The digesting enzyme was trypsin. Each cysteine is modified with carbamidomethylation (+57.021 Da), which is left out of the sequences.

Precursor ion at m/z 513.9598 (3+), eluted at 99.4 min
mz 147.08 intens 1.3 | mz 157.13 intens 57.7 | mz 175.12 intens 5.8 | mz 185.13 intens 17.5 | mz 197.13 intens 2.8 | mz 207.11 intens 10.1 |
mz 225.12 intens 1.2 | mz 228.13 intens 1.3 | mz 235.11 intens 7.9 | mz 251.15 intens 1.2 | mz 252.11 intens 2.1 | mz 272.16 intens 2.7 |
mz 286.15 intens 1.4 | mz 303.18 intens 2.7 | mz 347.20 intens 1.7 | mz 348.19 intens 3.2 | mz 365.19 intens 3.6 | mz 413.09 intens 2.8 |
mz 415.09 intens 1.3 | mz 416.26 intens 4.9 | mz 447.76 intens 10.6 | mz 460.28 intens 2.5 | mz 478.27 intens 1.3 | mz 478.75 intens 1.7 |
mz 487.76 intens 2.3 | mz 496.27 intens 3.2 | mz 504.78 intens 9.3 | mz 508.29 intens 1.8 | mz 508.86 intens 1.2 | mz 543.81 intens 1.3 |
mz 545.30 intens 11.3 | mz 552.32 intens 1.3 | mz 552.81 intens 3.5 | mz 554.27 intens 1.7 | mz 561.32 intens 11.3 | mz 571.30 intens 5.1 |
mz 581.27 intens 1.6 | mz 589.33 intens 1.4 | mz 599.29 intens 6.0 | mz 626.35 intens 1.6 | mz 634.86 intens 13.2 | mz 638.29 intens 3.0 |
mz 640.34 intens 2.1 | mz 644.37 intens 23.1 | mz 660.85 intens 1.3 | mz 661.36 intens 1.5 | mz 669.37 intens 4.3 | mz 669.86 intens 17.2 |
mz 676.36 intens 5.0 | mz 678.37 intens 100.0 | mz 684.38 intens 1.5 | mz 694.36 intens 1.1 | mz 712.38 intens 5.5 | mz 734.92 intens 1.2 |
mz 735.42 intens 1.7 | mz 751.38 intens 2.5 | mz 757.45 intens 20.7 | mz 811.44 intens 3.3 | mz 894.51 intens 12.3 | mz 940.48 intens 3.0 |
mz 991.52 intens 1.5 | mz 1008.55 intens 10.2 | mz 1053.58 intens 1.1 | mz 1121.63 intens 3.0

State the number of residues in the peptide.
Length: 13 residues.

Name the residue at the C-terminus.
Arginine, written R.

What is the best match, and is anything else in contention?
#1 AISFLNHLVEIQR (very high, 99%)

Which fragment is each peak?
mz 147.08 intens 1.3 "?" | mz 157.13 intens 57.7 "a2" | mz 175.12 intens 5.8 "y1" | mz 185.13 intens 17.5 "b2" | mz 197.13 intens 2.8 "?" | mz 207.11 intens 10.1 "int. SF-CO" |
mz 225.12 intens 1.2 "?" | mz 228.13 intens 1.3 "int. LN" | mz 235.11 intens 7.9 "int. SF" | mz 251.15 intens 1.2 "int. HL" | mz 252.11 intens 2.1 "int. NH" | mz 272.16 intens 2.7 "b3" |
mz 286.15 intens 1.4 "y2-NH3" | mz 303.18 intens 2.7 "y2" | mz 347.20 intens 1.7 "?" | mz 348.19 intens 3.2 "int. ISF" | mz 365.19 intens 3.6 "int. LNH" | mz 413.09 intens 2.8 "?" |
mz 415.09 intens 1.3 "?" | mz 416.26 intens 4.9 "y3" | mz 447.76 intens 10.6 "y7²⁺" | mz 460.28 intens 2.5 "?" | mz 478.27 intens 1.3 "int. LNHL" | mz 478.75 intens 1.7 "?" |
mz 487.76 intens 2.3 "?" | mz 496.27 intens 3.2 "y8-NH3²⁺" | mz 504.78 intens 9.3 "y8²⁺" | mz 508.29 intens 1.8 "?" | mz 508.86 intens 1.2 "?" | mz 543.81 intens 1.3 "?" |
mz 545.30 intens 11.3 "y4" | mz 552.32 intens 1.3 "y9-H2O²⁺" | mz 552.81 intens 3.5 "y9-NH3²⁺" | mz 554.27 intens 1.7 "?" | mz 561.32 intens 11.3 "y9²⁺" | mz 571.30 intens 5.1 "?" |
mz 581.27 intens 1.6 "?" | mz 589.33 intens 1.4 "?" | mz 599.29 intens 6.0 "?" | mz 626.35 intens 1.6 "y10-NH3²⁺" | mz 634.86 intens 13.2 "y10²⁺" | mz 638.29 intens 3.0 "?" |
mz 640.34 intens 2.1 "?" | mz 644.37 intens 23.1 "y5" | mz 660.85 intens 1.3 "?" | mz 661.36 intens 1.5 "?" | mz 669.37 intens 4.3 "y11-H2O²⁺" | mz 669.86 intens 17.2 "y11-NH3²⁺" |
mz 676.36 intens 5.0 "?" | mz 678.37 intens 100.0 "y11²⁺" | mz 684.38 intens 1.5 "?" | mz 694.36 intens 1.1 "?" | mz 712.38 intens 5.5 "?" | mz 734.92 intens 1.2 "y12²⁺" |
mz 735.42 intens 1.7 "y12²⁺ 13C" | mz 751.38 intens 2.5 "?" | mz 757.45 intens 20.7 "y6" | mz 811.44 intens 3.3 "?" | mz 894.51 intens 12.3 "y7" | mz 940.48 intens 3.0 "?" |
mz 991.52 intens 1.5 "y8-NH3" | mz 1008.55 intens 10.2 "y8" | mz 1053.58 intens 1.1 "?" | mz 1121.63 intens 3.0 "y9"

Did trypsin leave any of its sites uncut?
Zero.

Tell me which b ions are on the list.
b2 and b3.